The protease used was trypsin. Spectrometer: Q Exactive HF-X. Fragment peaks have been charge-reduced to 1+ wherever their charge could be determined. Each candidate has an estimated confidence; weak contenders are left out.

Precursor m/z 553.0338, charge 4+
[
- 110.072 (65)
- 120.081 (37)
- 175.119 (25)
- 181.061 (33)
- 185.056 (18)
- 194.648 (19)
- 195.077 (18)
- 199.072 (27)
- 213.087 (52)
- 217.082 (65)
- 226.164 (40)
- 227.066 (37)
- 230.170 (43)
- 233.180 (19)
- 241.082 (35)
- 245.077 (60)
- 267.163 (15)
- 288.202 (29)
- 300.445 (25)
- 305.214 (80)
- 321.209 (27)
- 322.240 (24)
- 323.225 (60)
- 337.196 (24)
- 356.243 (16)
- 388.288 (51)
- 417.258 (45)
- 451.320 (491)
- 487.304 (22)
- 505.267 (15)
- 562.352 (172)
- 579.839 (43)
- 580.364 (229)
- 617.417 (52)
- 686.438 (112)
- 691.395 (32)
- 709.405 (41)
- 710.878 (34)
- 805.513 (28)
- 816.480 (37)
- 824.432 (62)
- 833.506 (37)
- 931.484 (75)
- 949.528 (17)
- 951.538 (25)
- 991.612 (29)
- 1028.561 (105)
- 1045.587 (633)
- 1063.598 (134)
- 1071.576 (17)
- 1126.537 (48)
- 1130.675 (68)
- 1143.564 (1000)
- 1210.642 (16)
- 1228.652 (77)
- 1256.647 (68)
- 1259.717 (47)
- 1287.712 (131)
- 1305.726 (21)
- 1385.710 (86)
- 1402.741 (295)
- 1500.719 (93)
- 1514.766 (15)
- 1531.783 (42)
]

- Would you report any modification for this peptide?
  Yes. Modification(s): a TMTpro tag on the N-terminus, phosphorylation on S3 and a TMTpro tag on K12.

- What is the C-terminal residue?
  K (lysine).

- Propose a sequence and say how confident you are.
  [+304.2071]-RRS[+79.9663]FPDIEDEEK[+304.2071]
Confidence: 99%

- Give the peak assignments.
  1143.564 -> b6; 1045.587 -> b6-H3PO4; 451.320 -> y1; 1402.741 -> b9-H3PO4; 580.364 -> y2; 562.352 -> y2-H2O; 1287.712 -> b8-H3PO4; 686.438 -> b3-H3PO4; 1500.719 -> b9; 305.214 -> tag ion; 1228.652 -> a7; 931.484 -> b4; 1256.647 -> b7; 217.082 -> ED-CO internal; 824.432 -> y4; 245.077 -> ED internal; 213.087 -> PD internal; 617.417 -> b2; 1126.537 -> b6-NH3; 417.258 -> b4-H3PO4++; 579.839 -> b7-H3PO4++; 1531.783 -> b10-H3PO4; 709.405 -> y3; 226.164 -> y1++; 833.506 -> b4-H3PO4; 227.066 -> ED-H2O internal; 120.081 -> immonium F; 691.395 -> y3-H2O

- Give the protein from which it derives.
  Zinc finger protein 318 (ZNF318, Q5VUA4), residues 525 to 536.

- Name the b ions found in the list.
  b2, b4, b6, b7 and b9.